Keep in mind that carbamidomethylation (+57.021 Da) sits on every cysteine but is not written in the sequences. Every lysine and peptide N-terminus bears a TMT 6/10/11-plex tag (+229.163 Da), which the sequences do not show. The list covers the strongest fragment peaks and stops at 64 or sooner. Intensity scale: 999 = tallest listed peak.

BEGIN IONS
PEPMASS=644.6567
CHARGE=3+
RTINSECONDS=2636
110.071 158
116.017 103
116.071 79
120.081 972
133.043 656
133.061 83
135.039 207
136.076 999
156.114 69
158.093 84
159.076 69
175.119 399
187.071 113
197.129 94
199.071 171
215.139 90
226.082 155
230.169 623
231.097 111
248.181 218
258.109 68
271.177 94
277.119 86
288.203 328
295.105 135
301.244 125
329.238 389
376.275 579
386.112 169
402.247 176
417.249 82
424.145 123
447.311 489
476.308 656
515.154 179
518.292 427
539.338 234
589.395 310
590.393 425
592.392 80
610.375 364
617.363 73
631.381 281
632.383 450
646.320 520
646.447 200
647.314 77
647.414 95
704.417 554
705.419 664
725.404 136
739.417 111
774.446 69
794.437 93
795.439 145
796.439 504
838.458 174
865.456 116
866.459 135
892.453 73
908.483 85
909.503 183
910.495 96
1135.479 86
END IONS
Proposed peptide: VFLDCCNYITELR
How sure: 0.99
PTMs: only the fixed ones | Molecular formula: C82[13C]4H135N20[15N]O25S2 | Calculated monoisotopic mass: 1930.9484 Da | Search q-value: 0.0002 | Source protein: Complement C3 (C3, P01024) | Protein's organism: Homo sapiens
Fragment annotation: immonium F at 120.08; immonium C(cam) at 133.04; immonium Y at 136.08; y1-NH3 at 158.09; y1 at 175.12; tag ion at 230.17; y2-NH3 at 271.18; y2 at 288.20; a1 at 301.24; b1 at 329.24; y3 at 417.25; b2 at 476.31; y4 at 518.29; b3 at 589.40; y5 at 631.38; b4 at 704.42; y6 at 794.44; y7 at 908.48

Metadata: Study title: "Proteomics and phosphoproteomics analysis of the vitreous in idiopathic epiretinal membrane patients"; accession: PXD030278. Sample from Homo sapiens. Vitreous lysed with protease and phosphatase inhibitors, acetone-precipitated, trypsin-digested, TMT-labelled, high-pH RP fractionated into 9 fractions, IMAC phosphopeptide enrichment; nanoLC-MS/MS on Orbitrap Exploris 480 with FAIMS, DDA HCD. Sample conditions: material: vitreous humor. The digesting enzyme was trypsin. Which instrument and fragmentation? Orbitrap Exploris 480 and HCD.